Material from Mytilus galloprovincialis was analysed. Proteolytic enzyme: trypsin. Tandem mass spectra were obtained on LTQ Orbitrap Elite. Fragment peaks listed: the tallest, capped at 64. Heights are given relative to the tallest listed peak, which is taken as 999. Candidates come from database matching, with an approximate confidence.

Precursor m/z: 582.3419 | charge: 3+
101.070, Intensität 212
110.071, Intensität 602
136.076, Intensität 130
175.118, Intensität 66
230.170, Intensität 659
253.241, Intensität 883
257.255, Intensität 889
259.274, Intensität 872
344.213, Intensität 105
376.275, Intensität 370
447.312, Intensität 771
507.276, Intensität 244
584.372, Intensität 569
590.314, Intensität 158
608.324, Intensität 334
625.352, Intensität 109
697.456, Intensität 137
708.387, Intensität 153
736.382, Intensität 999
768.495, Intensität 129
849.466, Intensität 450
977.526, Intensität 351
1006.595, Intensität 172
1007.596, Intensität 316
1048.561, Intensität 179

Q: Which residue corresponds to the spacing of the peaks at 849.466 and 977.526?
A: The match is glutamine (Q): gap 128.060, residue mass 128.059.

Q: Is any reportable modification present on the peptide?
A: Affirmative: a TMT 6/10/11-plex tag on the N-terminus and a TMT 6/10/11-plex tag on K11.

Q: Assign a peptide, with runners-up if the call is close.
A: [TMT6plex]-NYTQLQALHAK[TMT6plex]
Confidence in the match: 0.99
Could also be: none

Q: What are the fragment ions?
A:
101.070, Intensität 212 [immonium Q]
110.071, Intensität 602 [immonium H]
136.076, Intensität 130 [immonium Y]
175.118, Intensität 66 [none]
230.170, Intensität 659 [intact tag]
253.241, Intensität 883 [none]
257.255, Intensität 889 [none]
259.274, Intensität 872 [none]
344.213, Intensität 105 [b1]
376.275, Intensität 370 [y1]
447.312, Intensität 771 [y2]
507.276, Intensität 244 [b2]
584.372, Intensität 569 [y3]
590.314, Intensität 158 [b3-18]
608.324, Intensität 334 [b3]
625.352, Intensität 109 [none]
697.456, Intensität 137 [y4]
708.387, Intensität 153 [a4]
736.382, Intensität 999 [b4]
768.495, Intensität 129 [y5]
849.466, Intensität 450 [b5]
977.526, Intensität 351 [b6]
1006.595, Intensität 172 [none]
1007.596, Intensität 316 [none]
1048.561, Intensität 179 [b7]

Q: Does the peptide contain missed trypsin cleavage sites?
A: No missed cleavages.

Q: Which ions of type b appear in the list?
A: b1, b2, b3, b4, b5, b6 and b7.

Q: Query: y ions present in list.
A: y1, y2, y3, y4 and y5.